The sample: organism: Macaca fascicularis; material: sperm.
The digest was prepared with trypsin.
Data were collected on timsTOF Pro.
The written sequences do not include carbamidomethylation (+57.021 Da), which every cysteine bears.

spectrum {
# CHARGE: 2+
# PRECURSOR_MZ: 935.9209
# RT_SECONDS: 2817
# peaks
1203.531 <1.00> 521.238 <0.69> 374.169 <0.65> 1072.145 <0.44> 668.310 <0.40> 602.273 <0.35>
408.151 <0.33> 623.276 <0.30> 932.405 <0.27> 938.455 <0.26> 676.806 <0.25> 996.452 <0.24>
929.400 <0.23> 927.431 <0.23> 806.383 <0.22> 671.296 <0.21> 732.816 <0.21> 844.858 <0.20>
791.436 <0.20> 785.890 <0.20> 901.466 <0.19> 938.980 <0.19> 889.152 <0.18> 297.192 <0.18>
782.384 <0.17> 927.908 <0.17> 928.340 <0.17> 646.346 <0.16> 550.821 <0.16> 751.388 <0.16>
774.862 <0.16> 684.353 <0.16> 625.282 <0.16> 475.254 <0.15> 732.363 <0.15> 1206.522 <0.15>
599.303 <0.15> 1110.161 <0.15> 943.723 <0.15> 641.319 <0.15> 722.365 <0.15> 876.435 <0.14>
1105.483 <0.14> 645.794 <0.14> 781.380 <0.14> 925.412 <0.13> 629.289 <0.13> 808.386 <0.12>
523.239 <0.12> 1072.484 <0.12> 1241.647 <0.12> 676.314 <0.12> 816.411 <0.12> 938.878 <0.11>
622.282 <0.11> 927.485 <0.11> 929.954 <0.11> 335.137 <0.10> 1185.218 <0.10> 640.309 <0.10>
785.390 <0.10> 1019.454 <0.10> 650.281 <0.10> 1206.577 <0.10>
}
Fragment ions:
1019.454	y11
1203.531	y13 +PS
602.273	y13++
374.169	b3 +MEL
521.238	b4 +F
668.310	b5 +F
996.452	b9
641.319	y7-NH3
927.431	prec-NH3++
Top candidate: MELFFPSSGGCGPANTAK
Confidence: 50%
Not ruled out: something else, probability 50%
Observed mass: 1869.827 Da